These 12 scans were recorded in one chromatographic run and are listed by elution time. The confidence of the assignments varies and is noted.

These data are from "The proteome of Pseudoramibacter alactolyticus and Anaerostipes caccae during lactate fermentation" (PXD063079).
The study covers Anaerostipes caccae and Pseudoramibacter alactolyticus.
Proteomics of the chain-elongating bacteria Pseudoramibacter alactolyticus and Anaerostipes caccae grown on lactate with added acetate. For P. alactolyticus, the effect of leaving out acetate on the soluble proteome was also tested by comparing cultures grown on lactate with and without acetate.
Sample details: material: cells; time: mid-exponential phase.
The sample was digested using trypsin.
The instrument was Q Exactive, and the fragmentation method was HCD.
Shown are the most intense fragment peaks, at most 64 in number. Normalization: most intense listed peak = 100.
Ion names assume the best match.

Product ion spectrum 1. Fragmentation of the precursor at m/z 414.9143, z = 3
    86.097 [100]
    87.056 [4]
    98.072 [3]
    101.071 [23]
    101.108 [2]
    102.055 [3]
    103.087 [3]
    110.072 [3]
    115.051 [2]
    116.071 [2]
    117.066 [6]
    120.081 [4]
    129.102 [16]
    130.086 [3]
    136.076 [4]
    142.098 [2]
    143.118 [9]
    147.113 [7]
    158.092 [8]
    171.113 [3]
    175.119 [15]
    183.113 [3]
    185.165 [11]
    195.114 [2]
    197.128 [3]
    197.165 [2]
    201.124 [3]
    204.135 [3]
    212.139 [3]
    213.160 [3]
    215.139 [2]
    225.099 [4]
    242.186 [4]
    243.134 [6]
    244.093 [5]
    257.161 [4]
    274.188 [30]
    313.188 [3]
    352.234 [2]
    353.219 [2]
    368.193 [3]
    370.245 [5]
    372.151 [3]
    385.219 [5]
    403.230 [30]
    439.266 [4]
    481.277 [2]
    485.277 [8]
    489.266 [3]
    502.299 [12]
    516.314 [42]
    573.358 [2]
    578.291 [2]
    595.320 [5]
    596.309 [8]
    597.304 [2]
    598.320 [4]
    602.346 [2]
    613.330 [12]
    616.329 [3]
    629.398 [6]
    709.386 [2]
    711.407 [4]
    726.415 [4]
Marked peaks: 175.119 y(1), 274.188 y(2), 403.230 y(3), 516.314 y(4), 629.398 y(5), 242.186 b(2), 370.245 b(3), 485.277 b(4), 613.330 b(5), 726.415 b(6), 158.092 y(1)-NH3, 257.161 y(2)-NH3, 385.219 y(3)-H2O, 352.234 b(3)-H2O, 353.219 b(3)-NH3, 595.320 b(5)-H2O, 596.309 b(5)-NH3, 709.386 b(6)-NH3, 101.108 a(1), 215.139 internal-LE-CO, 243.134 internal-LE, 244.093 internal-QD, 372.151 internal-QDQ, 86.097 immonium L/I, 101.071 immonium Q, 102.055 immonium E
Putative peptide: KLQDQILEVR picked at isotope +1 (secure, 99%)

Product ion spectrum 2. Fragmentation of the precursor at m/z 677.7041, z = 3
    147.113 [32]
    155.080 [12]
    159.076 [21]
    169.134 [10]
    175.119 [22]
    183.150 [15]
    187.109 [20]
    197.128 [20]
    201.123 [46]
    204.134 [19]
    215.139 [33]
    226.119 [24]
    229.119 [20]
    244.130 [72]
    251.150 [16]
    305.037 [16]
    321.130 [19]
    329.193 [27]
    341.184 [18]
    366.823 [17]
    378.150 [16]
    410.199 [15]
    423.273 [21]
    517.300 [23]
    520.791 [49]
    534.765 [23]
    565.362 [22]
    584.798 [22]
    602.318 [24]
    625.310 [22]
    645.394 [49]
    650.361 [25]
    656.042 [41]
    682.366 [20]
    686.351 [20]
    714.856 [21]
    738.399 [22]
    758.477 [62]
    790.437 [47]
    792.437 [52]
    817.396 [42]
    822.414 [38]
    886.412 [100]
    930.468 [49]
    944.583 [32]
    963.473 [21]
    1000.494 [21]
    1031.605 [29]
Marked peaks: 147.113 y(1), 517.300 y(4), 645.394 y(5), 758.477 y(6), 944.583 y(8), 1031.605 y(9), 886.412 b(7), 822.414 b(7)-CH4SO, 534.765 b(9)-H2O(2+), 656.042 precursor-CH4SO(3+)
Putative peptide: M[+15.9949]NLRPEEISSVIKEQIK picked at isotope +1 (favoured, 80%); MNLRP[+15.9949]EEISSVIKEQIK picked at isotope +1 (outside chance, 10%)
The peaks do not settle the modification site.

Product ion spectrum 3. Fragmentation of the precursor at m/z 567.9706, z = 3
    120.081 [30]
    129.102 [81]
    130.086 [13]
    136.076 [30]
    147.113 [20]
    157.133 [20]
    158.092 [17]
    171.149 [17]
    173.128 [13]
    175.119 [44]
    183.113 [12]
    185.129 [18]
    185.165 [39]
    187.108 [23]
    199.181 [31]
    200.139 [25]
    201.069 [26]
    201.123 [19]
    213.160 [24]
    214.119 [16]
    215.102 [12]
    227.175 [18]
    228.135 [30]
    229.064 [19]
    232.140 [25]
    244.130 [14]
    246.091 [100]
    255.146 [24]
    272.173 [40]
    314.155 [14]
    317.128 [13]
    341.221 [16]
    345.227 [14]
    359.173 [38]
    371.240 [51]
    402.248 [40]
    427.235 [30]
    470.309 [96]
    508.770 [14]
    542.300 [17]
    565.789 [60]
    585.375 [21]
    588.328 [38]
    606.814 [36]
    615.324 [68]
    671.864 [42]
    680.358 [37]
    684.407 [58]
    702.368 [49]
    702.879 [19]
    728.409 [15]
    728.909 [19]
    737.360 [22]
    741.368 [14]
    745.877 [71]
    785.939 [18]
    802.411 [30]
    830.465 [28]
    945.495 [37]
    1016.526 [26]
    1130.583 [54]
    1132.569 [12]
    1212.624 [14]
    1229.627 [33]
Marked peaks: 175.119 y(1), 232.140 y(2), 345.227 y(3), 402.248 y(4), 588.328 y(5), 702.368 y(6), 830.465 y(7), 945.495 y(8), 1016.526 y(9), 508.770 y(9)(2+), 1130.583 y(10), 565.789 y(10)(2+), 1229.627 y(11), 615.324 y(11)(2+), 671.864 y(12)(2+), 728.409 y(13)(2+), 246.091 b(2), 359.173 b(3), 158.092 y(1)-NH3, 1212.624 y(11)-NH3, 606.814 y(11)-NH3(2+), 229.064 b(2)-NH3, 185.165 internal-IV-CO, 199.181 internal-LI-CO, 200.139 internal-NL-CO, 213.160 internal-IV, 214.119 internal-VN, 227.175 internal-LI, 228.135 internal-NL, 244.130 internal-DK, 341.221 internal-NLI, 728.909 y(13)(2+)+i
Putative peptide: MNLIVNADKNWGIGR picked at isotope +1 (secure, 99%)

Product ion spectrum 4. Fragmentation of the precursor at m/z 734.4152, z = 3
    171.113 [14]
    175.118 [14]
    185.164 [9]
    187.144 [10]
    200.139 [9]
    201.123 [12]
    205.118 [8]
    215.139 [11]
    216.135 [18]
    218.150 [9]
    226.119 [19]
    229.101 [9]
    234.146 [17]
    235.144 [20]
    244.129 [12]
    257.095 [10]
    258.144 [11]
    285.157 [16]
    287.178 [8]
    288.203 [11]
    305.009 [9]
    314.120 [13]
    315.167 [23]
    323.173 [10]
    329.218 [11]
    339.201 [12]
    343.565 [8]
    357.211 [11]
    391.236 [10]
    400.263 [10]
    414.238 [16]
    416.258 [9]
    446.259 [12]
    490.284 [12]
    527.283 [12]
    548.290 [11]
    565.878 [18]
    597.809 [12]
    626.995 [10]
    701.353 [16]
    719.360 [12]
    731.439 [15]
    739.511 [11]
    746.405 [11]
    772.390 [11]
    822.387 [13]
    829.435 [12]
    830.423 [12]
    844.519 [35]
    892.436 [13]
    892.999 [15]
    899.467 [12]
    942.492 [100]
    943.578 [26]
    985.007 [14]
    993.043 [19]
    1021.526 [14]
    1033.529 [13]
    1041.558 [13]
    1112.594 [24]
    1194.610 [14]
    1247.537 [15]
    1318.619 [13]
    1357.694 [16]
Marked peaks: 446.259 y(4), 731.439 y(7), 844.519 y(8), 943.578 y(9), 892.999 y(17)(2+), 993.043 y(19)(2+), 216.135 b(2), 416.258 b(4), 357.211 y(7)-H2O(2+), 285.157 b(3)-H2O, 899.467 b(9)-NH3
Putative peptide: SKSLGSNNKQNVVLATIEGLK picked at isotope +1 (probable, 85%)

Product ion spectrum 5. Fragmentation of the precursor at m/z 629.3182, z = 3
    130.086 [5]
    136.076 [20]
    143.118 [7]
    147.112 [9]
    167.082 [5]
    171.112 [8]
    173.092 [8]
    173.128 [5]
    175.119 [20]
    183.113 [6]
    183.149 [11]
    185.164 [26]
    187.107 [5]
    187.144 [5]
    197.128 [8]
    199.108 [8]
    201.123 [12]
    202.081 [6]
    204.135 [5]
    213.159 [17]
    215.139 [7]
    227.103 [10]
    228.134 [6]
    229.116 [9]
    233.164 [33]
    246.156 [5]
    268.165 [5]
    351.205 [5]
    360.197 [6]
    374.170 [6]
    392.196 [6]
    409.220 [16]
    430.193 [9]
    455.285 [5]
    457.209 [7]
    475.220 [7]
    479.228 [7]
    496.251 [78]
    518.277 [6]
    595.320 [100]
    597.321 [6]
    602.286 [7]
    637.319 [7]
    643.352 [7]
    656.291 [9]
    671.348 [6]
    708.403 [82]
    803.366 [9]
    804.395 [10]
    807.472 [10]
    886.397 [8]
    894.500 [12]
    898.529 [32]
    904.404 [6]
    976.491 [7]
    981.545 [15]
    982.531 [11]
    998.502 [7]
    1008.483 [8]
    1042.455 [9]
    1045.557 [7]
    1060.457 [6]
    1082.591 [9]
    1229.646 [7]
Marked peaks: 175.119 y(1), 246.156 y(2), 409.220 y(3), 496.251 y(4), 595.320 y(5), 708.403 y(6), 807.472 y(7), 894.500 y(8), 981.545 y(9), 1082.591 y(10), 1229.646 y(11), 229.116 b(2), 430.193 b(4), 656.291 b(6), 904.404 b(8), 392.196 y(3)-NH3, 479.228 y(4)-NH3, 886.397 b(8)-H2O, 1060.457 b(10)-H2O, 201.123 a(2), 185.164 internal-VI-CO, 187.107 internal-SV, 199.108 internal-PE-CO, 202.081 internal-SN, 213.159 internal-VI, 227.103 internal-PE, 374.170 internal-PEF, 475.220 internal-PEFT, 136.076 immonium Y
Putative peptide: LDSNPEFTSSVIVSYAR picked at isotope +1 (secure, 99%)

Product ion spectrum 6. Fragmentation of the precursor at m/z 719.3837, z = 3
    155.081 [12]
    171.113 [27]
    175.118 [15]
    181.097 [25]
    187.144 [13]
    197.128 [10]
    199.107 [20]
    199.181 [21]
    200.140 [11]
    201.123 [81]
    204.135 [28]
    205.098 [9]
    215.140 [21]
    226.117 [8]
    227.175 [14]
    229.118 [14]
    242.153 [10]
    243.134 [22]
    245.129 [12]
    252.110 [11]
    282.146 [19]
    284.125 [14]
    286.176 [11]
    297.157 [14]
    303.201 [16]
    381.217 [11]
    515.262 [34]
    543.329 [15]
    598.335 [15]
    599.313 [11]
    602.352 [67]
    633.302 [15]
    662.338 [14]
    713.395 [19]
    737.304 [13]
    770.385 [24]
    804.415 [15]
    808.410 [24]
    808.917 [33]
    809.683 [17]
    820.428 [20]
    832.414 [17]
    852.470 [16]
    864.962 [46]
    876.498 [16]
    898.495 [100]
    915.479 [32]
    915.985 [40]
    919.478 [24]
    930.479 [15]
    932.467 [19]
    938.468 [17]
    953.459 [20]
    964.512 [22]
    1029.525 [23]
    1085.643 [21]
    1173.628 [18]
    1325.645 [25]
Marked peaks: 204.135 y(2), 303.201 y(3), 602.352 y(6), 898.495 y(9), 1173.628 y(11), 808.410 y(15)(2+), 864.962 y(16)(2+), 915.479 y(17)(2+), 229.118 b(2), 286.176 y(3)-NH3, 713.395 y(7)-NH3, 201.123 a(2), 297.157 internal-QPA, 808.917 y(15)(2+)+i, 915.985 y(17)(2+)+i
Putative peptide: DLPTLGFTHFQPAQPTTVGK picked at isotope +1 (probable, 90%)

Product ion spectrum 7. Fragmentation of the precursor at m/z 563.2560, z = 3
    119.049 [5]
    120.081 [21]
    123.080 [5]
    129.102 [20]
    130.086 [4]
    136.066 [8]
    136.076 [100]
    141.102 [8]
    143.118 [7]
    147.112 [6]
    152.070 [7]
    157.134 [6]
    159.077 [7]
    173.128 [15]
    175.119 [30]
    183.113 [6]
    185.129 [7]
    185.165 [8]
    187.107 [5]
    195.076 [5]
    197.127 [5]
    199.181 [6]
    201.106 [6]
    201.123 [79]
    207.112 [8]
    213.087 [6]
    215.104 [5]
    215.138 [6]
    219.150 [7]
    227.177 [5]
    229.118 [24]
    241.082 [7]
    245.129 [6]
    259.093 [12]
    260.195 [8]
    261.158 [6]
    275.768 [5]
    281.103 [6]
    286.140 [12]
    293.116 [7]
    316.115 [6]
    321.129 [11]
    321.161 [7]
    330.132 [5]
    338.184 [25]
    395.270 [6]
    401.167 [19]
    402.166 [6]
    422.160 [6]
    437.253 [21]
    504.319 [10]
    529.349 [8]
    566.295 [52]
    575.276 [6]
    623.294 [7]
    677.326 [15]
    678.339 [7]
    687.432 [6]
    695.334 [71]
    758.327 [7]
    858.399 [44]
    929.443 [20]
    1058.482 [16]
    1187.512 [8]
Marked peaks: 175.119 y(1), 338.184 y(2), 437.253 y(3), 566.295 y(4), 695.334 y(5), 858.399 y(6), 929.443 y(7), 1058.482 y(8), 1187.512 y(9), 229.118 b(2), 286.140 b(3), 401.167 b(4), 758.327 b(7), 321.161 y(2)-NH3, 677.326 y(5)-H2O, 201.123 a(2), 187.107 internal-DV-CO, 215.104 internal-DV, 241.082 internal-EE-H2O, 259.093 internal-EE, 293.116 internal-YE, 330.132 internal-EEA, 136.076 immonium Y
Putative peptide: DLGDVEEAYEEVYR picked at isotope +1 (secure, 99%)

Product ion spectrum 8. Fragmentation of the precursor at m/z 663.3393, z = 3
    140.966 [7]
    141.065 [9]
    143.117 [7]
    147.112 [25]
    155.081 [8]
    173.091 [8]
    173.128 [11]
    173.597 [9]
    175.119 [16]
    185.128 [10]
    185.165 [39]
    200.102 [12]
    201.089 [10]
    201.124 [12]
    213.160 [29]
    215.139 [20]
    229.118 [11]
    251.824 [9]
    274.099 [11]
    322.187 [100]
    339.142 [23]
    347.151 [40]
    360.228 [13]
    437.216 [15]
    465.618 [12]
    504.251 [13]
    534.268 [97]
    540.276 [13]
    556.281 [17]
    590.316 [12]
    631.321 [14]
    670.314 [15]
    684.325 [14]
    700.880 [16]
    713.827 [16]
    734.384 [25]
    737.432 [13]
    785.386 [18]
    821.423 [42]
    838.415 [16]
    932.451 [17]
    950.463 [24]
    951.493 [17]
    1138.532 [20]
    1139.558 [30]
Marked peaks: 175.119 y(1), 322.187 y(2), 437.216 y(3), 534.268 y(4), 734.384 y(6), 821.423 y(7), 950.463 y(8), 1138.532 y(10), 213.160 b(2), 360.228 b(3), 932.451 y(8)-H2O, 185.165 a(2), 173.128 internal-SI-CO, 201.124 internal-SI
Putative peptide: IVFFGGAGVSTESSIPDFR picked at isotope +2 (secure, 99%)

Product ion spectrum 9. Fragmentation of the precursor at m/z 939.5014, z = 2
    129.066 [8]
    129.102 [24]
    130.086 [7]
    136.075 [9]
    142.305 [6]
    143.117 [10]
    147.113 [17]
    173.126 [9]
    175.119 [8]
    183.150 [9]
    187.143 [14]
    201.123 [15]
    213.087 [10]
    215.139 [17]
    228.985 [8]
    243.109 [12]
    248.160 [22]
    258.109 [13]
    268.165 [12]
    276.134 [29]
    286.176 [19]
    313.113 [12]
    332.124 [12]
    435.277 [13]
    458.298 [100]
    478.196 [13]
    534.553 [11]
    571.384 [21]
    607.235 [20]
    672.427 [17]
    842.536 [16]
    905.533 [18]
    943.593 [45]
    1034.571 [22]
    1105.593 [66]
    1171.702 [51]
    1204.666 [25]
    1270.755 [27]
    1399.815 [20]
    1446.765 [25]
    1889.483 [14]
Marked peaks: 147.113 y(1), 248.160 y(2), 458.298 y(4), 571.384 y(5), 672.427 y(6), 842.536 y(8), 943.593 y(9), 1171.702 y(11), 1270.755 y(12), 1399.815 y(13), 478.196 b(4), 607.235 b(5), 129.102 y(1)-H2O, 130.086 y(1)-NH3, 332.124 b(3)-H2O, 187.143 internal-IT-CO, 215.139 internal-IT, 258.109 internal-QE, 276.134 internal-FQ
Putative peptide: DSFQEVDITGITLPITK picked at isotope +1 (secure, 99%)

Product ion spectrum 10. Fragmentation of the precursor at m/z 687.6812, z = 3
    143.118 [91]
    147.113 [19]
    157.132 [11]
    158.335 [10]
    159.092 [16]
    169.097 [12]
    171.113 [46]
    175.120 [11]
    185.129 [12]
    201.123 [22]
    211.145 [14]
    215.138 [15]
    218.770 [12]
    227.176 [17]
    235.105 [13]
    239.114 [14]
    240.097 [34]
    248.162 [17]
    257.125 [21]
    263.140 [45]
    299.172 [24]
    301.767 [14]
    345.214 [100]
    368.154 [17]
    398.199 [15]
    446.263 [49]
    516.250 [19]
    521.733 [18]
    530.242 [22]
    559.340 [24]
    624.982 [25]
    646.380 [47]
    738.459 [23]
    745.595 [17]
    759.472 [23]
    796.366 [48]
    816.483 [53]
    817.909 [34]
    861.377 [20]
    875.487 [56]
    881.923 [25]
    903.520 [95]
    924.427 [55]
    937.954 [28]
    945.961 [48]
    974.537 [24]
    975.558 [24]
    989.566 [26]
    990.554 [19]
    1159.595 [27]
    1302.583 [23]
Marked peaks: 147.113 y(1), 248.162 y(2), 345.214 y(3), 446.263 y(4), 559.340 y(5), 646.380 y(6), 759.472 y(7), 816.483 y(8), 903.520 y(9), 974.537 y(10), 817.909 y(15)(2+), 881.923 y(16)(2+), 945.961 y(17)(2+), 171.113 b(2), 299.172 b(3), 796.366 b(7), 924.427 b(8), 1302.583 b(12), 143.118 a(2), 201.123 internal-LS, 215.138 internal-LT, 257.125 internal-QQ
Putative peptide: GIQQAFEQYASGLSLTPTK + a sodium ion in place of a proton (+21.982 Da) (site open) (probable, 90%)

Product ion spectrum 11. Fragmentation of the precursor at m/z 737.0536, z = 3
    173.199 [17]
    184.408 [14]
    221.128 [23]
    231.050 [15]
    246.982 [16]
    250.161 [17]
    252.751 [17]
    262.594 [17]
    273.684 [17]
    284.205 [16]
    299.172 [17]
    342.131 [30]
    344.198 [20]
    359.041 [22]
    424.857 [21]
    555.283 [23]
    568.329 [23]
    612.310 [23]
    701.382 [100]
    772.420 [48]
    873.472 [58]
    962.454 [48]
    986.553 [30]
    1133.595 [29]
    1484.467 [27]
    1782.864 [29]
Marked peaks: 701.382 y(7), 772.420 y(8), 873.472 y(9), 986.553 y(10), 962.454 b(8)
Putative peptide: EQYEDALLIFITAPSAGEIK picked at isotope +1 (probable, 90%)

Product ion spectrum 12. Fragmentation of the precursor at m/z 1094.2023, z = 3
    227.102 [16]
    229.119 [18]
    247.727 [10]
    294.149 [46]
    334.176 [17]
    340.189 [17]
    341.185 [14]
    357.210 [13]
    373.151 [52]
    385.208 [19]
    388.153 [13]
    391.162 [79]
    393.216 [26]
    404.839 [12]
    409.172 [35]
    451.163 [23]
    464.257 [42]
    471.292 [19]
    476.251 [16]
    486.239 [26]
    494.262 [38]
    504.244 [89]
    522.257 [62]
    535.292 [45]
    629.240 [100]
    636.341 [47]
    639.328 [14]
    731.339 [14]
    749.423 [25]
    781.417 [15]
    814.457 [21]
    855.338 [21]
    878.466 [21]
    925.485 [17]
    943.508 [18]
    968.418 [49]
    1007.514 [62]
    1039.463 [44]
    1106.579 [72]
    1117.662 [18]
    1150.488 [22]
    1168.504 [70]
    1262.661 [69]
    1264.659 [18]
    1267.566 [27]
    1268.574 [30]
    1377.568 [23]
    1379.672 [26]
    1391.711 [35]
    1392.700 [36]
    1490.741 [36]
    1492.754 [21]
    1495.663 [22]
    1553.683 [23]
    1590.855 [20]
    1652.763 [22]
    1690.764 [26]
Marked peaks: 294.149 y(2), 393.216 y(3), 464.257 y(4), 535.292 y(5), 636.341 y(6), 749.423 y(7), 878.466 y(8), 1007.514 y(9), 1106.579 y(10), 1262.661 y(12), 1391.711 y(13), 409.172 b(4), 522.257 b(5), 1150.488 b(11), 471.292 y(5)-CH4SO, 943.508 y(9)-CH4SO, 391.162 b(4)-H2O, 504.244 b(5)-H2O, 494.262 a(5), 227.102 internal-PE, 229.119 internal-EV, 340.189 internal-IPE, 385.208 internal-VVEG, 629.240 internal-PESEAD
Putative peptide: GYSTIPESEADPEIAEVVEGVVEEITAAVM[+15.9949]K picked at isotope +2 (probable, 90%)